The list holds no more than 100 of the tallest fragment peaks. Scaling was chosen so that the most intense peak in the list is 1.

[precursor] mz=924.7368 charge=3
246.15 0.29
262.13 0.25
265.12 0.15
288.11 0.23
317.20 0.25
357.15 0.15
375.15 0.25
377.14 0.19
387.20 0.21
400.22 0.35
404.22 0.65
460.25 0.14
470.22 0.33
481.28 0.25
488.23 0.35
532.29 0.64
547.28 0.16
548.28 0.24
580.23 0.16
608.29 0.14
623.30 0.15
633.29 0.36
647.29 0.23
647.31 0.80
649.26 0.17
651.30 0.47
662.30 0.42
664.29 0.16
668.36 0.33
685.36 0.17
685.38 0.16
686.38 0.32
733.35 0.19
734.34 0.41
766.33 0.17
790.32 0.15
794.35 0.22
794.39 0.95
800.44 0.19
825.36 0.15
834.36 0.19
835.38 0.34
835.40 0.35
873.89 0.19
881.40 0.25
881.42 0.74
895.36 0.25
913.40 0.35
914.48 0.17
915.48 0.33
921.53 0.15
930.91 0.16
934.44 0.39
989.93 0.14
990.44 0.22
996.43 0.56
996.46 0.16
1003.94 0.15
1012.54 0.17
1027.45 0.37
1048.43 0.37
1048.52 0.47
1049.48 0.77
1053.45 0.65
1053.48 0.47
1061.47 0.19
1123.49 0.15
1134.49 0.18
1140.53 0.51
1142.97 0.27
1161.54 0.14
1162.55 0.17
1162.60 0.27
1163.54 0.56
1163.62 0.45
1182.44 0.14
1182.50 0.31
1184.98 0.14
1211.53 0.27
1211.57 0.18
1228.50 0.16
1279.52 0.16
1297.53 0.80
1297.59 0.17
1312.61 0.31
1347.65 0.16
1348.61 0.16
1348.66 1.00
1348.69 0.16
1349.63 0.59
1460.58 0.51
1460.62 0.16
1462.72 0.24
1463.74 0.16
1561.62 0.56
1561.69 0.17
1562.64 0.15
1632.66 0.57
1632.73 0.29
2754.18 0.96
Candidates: {"SAESLYDFNLATYDEGDSFDQSAAR": 0.99}
Calculated mass: 2771.1835 Da
Mass error: +1.8 ppm
Share of listed intensity explained: 45%
Backbone bonds with an ion: 20 of 24
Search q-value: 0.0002
Order taken from the database: S1-S4, A24-R25
Identified fragments: y2 +AR = 246.15, y3 +A = 317.20, y4 +S = 404.22, y5 +Q = 532.29, y6 +D = 647.31, y7 +F = 794.39, y8 +S = 881.42, y9 +D = 996.43, y10 +G = 1053.45, y11 +E = 1182.50, y12 +D = 1297.53, y12++ = 649.26, y13 +Y = 1460.58, y14 +T = 1561.62, y15 +A = 1632.66, y18++ +FNL = 1003.94, y19++ +D = 1061.47, y20++ +Y = 1142.97, b4 = 375.15, b5 +L = 488.23, b6 +Y = 651.30, b7 +D = 766.33, b8 +F = 913.40, b9 +N = 1027.45, b10 +L = 1140.53, b11 +A = 1211.57, b12 +T = 1312.61, y4-NH3 = 387.20, y12-H2O = 1279.52, y20-NH3++ = 1134.49, b5-H2O = 470.22, b6-H2O = 633.29, b10-NH3 = 1123.49, a6 = 623.30, int. TY = 265.12, int. NLAT = 400.22

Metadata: Experimental condition: organism: Mycobacterium bovis BCG; medium: Sauton medium; extract: SDS-PAGE gel band, in-gel trypsin digest. Protease: trypsin. What were the spectra measured on? TripleTOF 5600.